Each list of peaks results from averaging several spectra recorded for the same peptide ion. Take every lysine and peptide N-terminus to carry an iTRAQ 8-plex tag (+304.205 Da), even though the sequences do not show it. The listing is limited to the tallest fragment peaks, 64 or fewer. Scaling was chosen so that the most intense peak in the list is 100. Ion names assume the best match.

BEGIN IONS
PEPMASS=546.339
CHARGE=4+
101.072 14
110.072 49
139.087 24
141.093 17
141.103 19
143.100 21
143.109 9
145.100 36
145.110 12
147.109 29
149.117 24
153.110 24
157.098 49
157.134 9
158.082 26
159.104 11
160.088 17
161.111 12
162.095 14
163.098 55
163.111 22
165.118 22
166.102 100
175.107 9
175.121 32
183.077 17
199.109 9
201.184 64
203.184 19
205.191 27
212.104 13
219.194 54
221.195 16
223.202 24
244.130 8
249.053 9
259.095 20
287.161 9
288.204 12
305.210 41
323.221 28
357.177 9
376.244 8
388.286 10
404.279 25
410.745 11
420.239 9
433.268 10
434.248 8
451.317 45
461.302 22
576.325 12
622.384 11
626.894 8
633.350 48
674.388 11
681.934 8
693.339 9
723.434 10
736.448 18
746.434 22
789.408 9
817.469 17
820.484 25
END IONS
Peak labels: 451.317 y_1 | 622.384 y_3 | 723.434 y_4 | 820.484 y_5 | 410.745 y_5++ | 626.894 y_6++ | 404.279 b_1 | 461.302 b_2 | 576.325 b_3 | 633.350 b_4 | 746.434 b_5 | 817.469 b_6 | 681.934 b_8++ | 305.210 intact tag
Hits:
  VGDGIAIKPTGNK - 99%
Modified residues: only the fixed ones | Formula: C76[13C]21H168N25[15N]3O27 | Explained intensity: 22% | Order taken from the database: G11-N12

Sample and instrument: The sample derives from Escherichia coli. For these spectra the fragmentation method was HCD.